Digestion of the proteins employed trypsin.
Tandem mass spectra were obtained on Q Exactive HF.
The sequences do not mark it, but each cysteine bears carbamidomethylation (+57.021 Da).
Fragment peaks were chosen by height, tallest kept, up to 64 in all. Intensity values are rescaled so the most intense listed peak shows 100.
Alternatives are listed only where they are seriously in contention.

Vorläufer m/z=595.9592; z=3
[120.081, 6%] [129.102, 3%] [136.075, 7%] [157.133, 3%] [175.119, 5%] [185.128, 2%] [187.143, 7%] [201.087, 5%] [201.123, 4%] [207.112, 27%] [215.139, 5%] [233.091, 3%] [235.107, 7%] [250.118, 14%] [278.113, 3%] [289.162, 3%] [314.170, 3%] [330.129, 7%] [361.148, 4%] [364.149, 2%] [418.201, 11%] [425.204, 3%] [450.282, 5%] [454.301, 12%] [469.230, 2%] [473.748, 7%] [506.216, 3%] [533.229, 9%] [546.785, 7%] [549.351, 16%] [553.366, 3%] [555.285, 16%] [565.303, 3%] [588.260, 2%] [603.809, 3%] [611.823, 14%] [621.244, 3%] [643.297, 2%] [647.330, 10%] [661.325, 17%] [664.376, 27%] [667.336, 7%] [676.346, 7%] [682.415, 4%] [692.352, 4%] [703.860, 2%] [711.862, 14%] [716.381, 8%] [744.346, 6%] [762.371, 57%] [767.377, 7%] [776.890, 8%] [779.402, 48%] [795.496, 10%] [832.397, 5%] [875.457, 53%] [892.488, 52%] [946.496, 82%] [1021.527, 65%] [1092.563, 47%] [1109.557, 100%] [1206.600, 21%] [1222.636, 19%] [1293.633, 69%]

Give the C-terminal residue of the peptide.
Arginine, written R.

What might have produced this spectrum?
SFEAEIYALTKDEGGR (99%)

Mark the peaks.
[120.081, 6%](imm(F)) [129.102, 3%](unassigned) [136.075, 7%](imm(Y)) [157.133, 3%](int(AL-CO)) [175.119, 5%](y1) [185.128, 2%](int(AL)) [187.143, 7%](int(LT-CO)) [201.087, 5%](int(EA)) [201.123, 4%](unassigned) [207.112, 27%](a2) [215.139, 5%](int(LT)) [233.091, 3%](unassigned) [235.107, 7%](b2) [250.118, 14%](unassigned) [278.113, 3%](unassigned) [289.162, 3%](y3) [314.170, 3%](int(AEI)) [330.129, 7%](int(EAE)) [361.148, 4%](unassigned) [364.149, 2%](b3) [418.201, 11%](y4) [425.204, 3%](unassigned) [450.282, 5%](unassigned) [454.301, 12%](unassigned) [469.230, 2%](unassigned) [473.748, 7%](y9++) [506.216, 3%](unassigned) [533.229, 9%](y5) [546.785, 7%](unassigned) [549.351, 16%](unassigned) [553.366, 3%](unassigned) [555.285, 16%](y10++) [565.303, 3%](unassigned) [588.260, 2%](unassigned) [603.809, 3%](unassigned) [611.823, 14%](y11++) [621.244, 3%](unassigned) [643.297, 2%](unassigned) [647.330, 10%](unassigned) [661.325, 17%](y6) [664.376, 27%](unassigned) [667.336, 7%](y12-H2O++) [676.346, 7%](y12++) [682.415, 4%](unassigned) [692.352, 4%](unassigned) [703.860, 2%](unassigned) [711.862, 14%](y13++) [716.381, 8%](unassigned) [744.346, 6%](unassigned) [762.371, 57%](y7) [767.377, 7%](y14-H2O++) [776.890, 8%](unassigned) [779.402, 48%](unassigned) [795.496, 10%](unassigned) [832.397, 5%](unassigned) [875.457, 53%](y8) [892.488, 52%](unassigned) [946.496, 82%](y9) [1021.527, 65%](unassigned) [1092.563, 47%](unassigned) [1109.557, 100%](y10) [1206.600, 21%](unassigned) [1222.636, 19%](y11) [1293.633, 69%](unassigned)

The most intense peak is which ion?
The peak at m/z 1109.557 is the ion y10, which here means the last 10 residues (YALTKDEGGR), charge 1+.

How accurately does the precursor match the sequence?
Theoretical m/z = 595.9600, thus error = -1.3 ppm.

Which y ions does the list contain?
y1, y3, y4, y5, y6, y7, y8, y9, y10, y11, y12 and y13.

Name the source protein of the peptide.
Elongation factor Tu (PPAR00522_LOCUS2079, A0A7S0UPJ5, Polytomella parva), residues 337 to 352.